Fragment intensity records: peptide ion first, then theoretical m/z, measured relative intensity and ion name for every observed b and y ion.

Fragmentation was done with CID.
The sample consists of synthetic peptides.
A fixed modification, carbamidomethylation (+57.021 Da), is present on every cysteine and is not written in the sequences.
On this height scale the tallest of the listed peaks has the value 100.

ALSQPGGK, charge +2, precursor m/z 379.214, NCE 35
* 686.383=1 [y7]
* 611.315=1 [b7]
* 573.299=100 [y6]
* 554.293=1 [b6]
* 497.272=1 [b5]
* 486.267=4 [y5]
* 400.219=4 [b4]
* 358.208=23 [y4]
* 343.695=5 [y7++]
* 287.153=5 [y6++]
* 272.160=3 [b3]
* 261.156=1 [y3]
* 243.637=1 [y5++]
* 204.134=1 [y2]
* 185.128=35 [b2]
* 179.608=1 [y4++]
* 147.113=1 [y1]

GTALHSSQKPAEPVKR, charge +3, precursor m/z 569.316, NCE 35
* 1403.728=1 [b14]
* 1226.685=1 [y11]
* 1207.607=7 [b12]
* 1139.653=1 [y10]
* 1078.564=1 [b11]
* 1052.621=1 [y9]
* 1007.527=1 [b10]
* 924.562=3 [y8]
* 910.474=24 [b9]
* 824.960=1 [y15++]
* 796.468=83 [y7]
* 782.379=29 [b8]
* 774.436=25 [y14++]
* 766.415=12 [b15++]
* 738.918=13 [y13++]
* 702.367=7 [b14++]
* 699.415=14 [y6]
* 682.376=100 [y12++]
* 654.321=4 [b7]
* 652.833=1 [b13++]
* 628.378=13 [y5]
* 613.846=47 [y11++]
* 604.307=27 [b12++]
* 539.786=7 [b11++]
* 526.814=3 [y9++]
* 504.267=7 [b10++]
* 499.335=44 [y4]
* 480.257=18 [b5]
* 462.785=15 [y8++]
* 455.741=30 [b9++]
* 398.737=64 [y7++]
* 350.211=3 [y6++]
* 343.198=3 [b4]
* 314.692=1 [y5++]
* 303.214=5 [y2]
* 284.148=1 [b6++]
* 250.171=3 [y4++]
* 230.114=3 [b3]
* 175.119=6 [y1]

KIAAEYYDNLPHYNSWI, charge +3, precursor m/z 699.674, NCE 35
* 1692.802=1 [b14]
* 1578.759=1 [b13]
* 1421.648=1 [y11]
* 1258.585=1 [y10]
* 1181.584=1 [b10]
* 1143.558=1 [y9]
* 1068.500=1 [b9]
* 1029.515=1 [y8]
* 984.960=44 [y16++]
* 983.460=100 [b16++]
* 954.457=1 [b8]
* 928.418=1 [y15++]
* 916.431=4 [y7]
* 892.899=1 [y14++]
* 890.420=36 [b15++]
* 857.381=1 [y13++]
* 846.904=9 [b14++]
* 839.430=1 [b7]
* 819.378=1 [y6]
* 792.859=1 [y12++]
* 789.883=1 [b13++]
* 711.328=1 [y11++]
* 708.351=1 [b12++]
* 682.320=5 [y5]
* 676.366=2 [b6]
* 639.822=1 [b11++]
* 629.796=1 [y10++]
* 591.295=7 [b10++]
* 572.283=1 [y9++]
* 534.753=1 [b9++]
* 519.256=1 [y4]
* 515.261=1 [y8++]
* 513.303=1 [b5]
* 477.732=1 [b8++]
* 458.719=1 [y7++]
* 420.219=1 [b7++]
* 410.193=1 [y6++]
* 405.213=1 [y3]
* 384.261=1 [b4]
* 338.687=1 [b6++]
* 318.181=2 [y2]
* 313.223=1 [b3]
* 257.155=1 [b5++]
* 242.186=1 [b2]

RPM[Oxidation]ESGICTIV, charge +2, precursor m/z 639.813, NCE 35
* 1161.539=1 [b10]
* 1048.455=35 [b9]
* 1025.464=2 [y9]
* 947.407=7 [b8]
* 878.429=1 [y8]
* 787.377=18 [b7]
* 749.386=1 [y7]
* 674.293=3 [b6]
* 662.354=2 [y6]
* 617.271=8 [b5]
* 605.333=4 [y5]
* 581.273=100 [b10++]
* 530.239=2 [b4]
* 524.731=40 [b9++]
* 492.249=10 [y4]
* 474.207=4 [b8++]
* 401.197=1 [b3]
* 394.192=1 [b7++]
* 332.218=1 [y3]
* 309.139=1 [b5++]
* 254.161=2 [b2]
* 231.170=7 [y2]

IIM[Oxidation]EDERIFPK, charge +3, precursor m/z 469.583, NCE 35
* 1163.577=1 [b9]
* 1033.531=1 [y8]
* 1016.508=1 [b8]
* 904.489=1 [y7]
* 903.424=1 [b7]
* 789.462=1 [y6]
* 747.323=1 [b6]
* 660.419=1 [y5]
* 647.329=27 [y10++]
* 630.818=1 [b10++]
* 618.280=14 [b5]
* 590.787=100 [y9++]
* 582.292=1 [b9++]
* 517.269=5 [y8++]
* 508.758=1 [b8++]
* 504.318=1 [y4]
* 503.253=1 [b4]
* 452.748=2 [y7++]
* 452.216=1 [b7++]
* 395.235=50 [y6++]
* 391.234=1 [y3]
* 374.211=3 [b3]
* 330.713=1 [y5++]
* 244.166=1 [y2]
* 227.175=7 [b2]
* 196.121=1 [y3++]
* 147.113=1 [y1]

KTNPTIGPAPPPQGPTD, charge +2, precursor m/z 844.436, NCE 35
* 1559.770=1 [y16]
* 1554.828=1 [b16]
* 1458.722=2 [y15]
* 1356.727=9 [b14]
* 1344.679=6 [y14]
* 1299.706=16 [b13]
* 1247.627=1 [y13]
* 1171.647=1 [b12]
* 1146.579=5 [y12]
* 1074.594=6 [b11]
* 1033.495=96 [y11]
* 977.541=10 [b10]
* 976.473=6 [y10]
* 880.489=78 [b9]
* 879.421=2 [y9]
* 809.452=25 [b8]
* 808.384=100 [y8]
* 777.917=10 [b16++]
* 727.394=1 [b15++]
* 712.399=8 [b7]
* 711.331=10 [y7]
* 678.867=2 [b14++]
* 655.377=59 [b6]
* 650.356=1 [b13++]
* 614.278=7 [y6]
* 586.327=1 [b12++]
* 542.293=2 [b5]
* 517.225=1 [y5]
* 489.274=1 [b10++]
* 441.246=1 [b4]
* 405.229=1 [b8++]
* 389.167=4 [y4]
* 344.193=1 [b3]
* 332.145=3 [y3]

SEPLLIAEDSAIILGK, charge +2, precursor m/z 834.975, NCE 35
* 1522.836=1 [b15]
* 1465.815=12 [b14]
* 1452.867=2 [y14]
* 1355.814=1 [y13]
* 1352.731=12 [b13]
* 1242.730=7 [y12]
* 1239.647=12 [b12]
* 1129.646=34 [y11]
* 1126.563=3 [b11]
* 1055.526=4 [b10]
* 1016.562=56 [y10]
* 968.494=4 [b9]
* 945.525=24 [y9]
* 853.467=4 [b8]
* 816.483=12 [y8]
* 791.459=1 [y15++]
* 726.937=100 [y14++]
* 724.424=10 [b7]
* 701.456=5 [y7]
* 678.411=1 [y13++]
* 653.387=17 [b6]
* 614.424=4 [y6]
* 565.327=1 [y11++]
* 543.386=6 [y5]
* 540.303=14 [b5]
* 473.266=1 [y9++]
* 430.302=11 [y4]
* 427.219=3 [b4]
* 317.218=9 [y3]
* 314.135=1 [b3]

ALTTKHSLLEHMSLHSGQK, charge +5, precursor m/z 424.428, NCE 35
* 1024.499=1 [y9]
* 1024.041=1 [y18++]
* 887.440=1 [y8]
* 852.494=1 [b8]
* 802.404=2 [y14++]
* 781.922=2 [b14++]
* 756.400=5 [y7]
* 725.380=2 [b13++]
* 690.359=10 [y12++]
* 683.030=1 [y18+++]
* 681.864=1 [b12++]
* 669.368=4 [y6]
* 652.378=2 [b6]
* 645.335=5 [y17+++]
* 633.817=27 [y11++]
* 616.343=20 [b11++]
* 615.321=3 [b17+++]
* 577.970=23 [y15+++]
* 577.275=6 [y10++]
* 567.303=9 [b15+++]
* 556.284=9 [y5]
* 547.814=10 [b10++]
* 535.272=48 [y14+++]
* 521.617=7 [b14+++]
* 515.319=8 [b5]
* 512.753=87 [y9++]
* 489.586=72 [y13+++]
* 483.922=15 [b13+++]
* 460.575=17 [y12+++]
* 454.911=33 [b12+++]
* 444.224=49 [y8++]
* 426.751=1 [b8++]
* 419.225=24 [y4]
* 387.224=100 [b4]
* 378.704=26 [y7++]
* 370.208=7 [b7++]
* 365.545=5 [b10+++]
* 342.171=15 [y9+++]
* 335.188=12 [y6++]
* 332.193=10 [y3]
* 326.692=11 [b6++]
* 322.531=7 [b9+++]
* 296.485=11 [y8+++]
* 286.176=6 [b3]
* 284.836=2 [b8+++]
* 278.646=11 [y5++]
* 275.171=2 [y2]
* 258.163=4 [b5++]
* 247.141=1 [b7+++]
* 218.131=1 [b6+++]
* 210.116=8 [y4++]
* 186.099=9 [y5+++]
* 185.128=65 [b2]
* 147.113=6 [y1]
* 138.089=1 [y2++]

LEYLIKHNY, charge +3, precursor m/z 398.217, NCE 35
* 897.519=1 [b7]
* 787.446=1 [y6]
* 760.460=1 [b6]
* 674.362=3 [y5]
* 632.365=1 [b5]
* 561.278=4 [y4]
* 540.280=53 [y8++]
* 519.281=6 [b4]
* 506.285=30 [b8++]
* 475.758=100 [y7++]
* 449.263=5 [b7++]
* 433.183=1 [y3]
* 406.197=2 [b3]
* 337.685=5 [y5++]
* 296.124=5 [y2]
* 281.143=1 [y4++]
* 243.134=21 [b2]
* 217.095=1 [y3++]
* 182.081=13 [y1]